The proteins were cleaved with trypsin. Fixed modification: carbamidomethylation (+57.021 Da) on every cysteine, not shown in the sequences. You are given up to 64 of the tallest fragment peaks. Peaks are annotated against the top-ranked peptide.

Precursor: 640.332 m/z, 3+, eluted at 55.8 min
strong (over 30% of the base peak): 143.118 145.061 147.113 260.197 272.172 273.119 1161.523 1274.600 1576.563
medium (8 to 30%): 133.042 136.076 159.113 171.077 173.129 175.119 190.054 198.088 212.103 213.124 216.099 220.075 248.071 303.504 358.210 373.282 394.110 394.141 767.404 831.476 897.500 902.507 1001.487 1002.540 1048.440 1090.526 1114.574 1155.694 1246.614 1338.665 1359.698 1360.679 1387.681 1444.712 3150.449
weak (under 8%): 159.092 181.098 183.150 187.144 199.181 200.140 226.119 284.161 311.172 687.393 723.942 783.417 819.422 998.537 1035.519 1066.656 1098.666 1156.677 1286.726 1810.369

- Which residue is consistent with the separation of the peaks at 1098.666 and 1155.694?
  Peak-to-peak difference 57.028; matches glycine (G), residue mass 57.021.

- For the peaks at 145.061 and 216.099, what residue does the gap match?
  Here the gap is 71.038, a match for alanine (A) with its residue mass of 71.037.

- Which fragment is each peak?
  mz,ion
133.04,immonium C(cam)
145.06,b2
147.11,y1
187.14,y3(2+)
198.09,b3-H2O
216.10,b3
260.20,y2
273.12,b4
373.28,y3
687.39,y12(2+)
767.40,y13(2+)
1098.67,y9
1155.69,y10
1286.73,y11

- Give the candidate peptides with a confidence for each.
  SGAGICSMGVMRPELIIK, fairly high